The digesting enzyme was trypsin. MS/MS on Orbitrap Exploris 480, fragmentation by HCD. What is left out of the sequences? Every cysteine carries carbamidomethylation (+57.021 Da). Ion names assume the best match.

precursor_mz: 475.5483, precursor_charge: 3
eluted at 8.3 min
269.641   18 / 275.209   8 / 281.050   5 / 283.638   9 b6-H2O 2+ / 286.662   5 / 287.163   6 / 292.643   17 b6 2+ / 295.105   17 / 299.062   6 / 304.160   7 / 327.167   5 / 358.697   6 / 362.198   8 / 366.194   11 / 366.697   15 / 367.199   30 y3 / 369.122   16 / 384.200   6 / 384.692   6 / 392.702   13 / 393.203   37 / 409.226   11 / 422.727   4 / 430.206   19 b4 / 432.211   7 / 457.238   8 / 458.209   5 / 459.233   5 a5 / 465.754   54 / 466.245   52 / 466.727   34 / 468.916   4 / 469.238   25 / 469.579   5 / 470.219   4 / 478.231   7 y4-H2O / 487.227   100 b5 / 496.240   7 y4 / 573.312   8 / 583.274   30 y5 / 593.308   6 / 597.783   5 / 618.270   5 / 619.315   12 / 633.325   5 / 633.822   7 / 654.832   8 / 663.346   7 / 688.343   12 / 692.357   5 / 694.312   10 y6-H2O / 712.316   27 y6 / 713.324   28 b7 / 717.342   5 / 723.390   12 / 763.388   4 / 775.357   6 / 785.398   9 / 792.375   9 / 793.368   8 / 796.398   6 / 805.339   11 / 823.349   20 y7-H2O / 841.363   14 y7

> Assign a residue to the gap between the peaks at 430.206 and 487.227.
The observed gap, 57.021, agrees with the residue mass of glycine (G), 57.021.

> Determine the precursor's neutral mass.
M = (m/z − 1.00728) × 3 = 1423.623 Da.

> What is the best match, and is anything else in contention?
1. GRTDGPEESEYGK (confidence 99%)

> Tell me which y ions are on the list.
y3, y4, y5, y6 and y7.

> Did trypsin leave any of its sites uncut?
1 left uncut: after R2.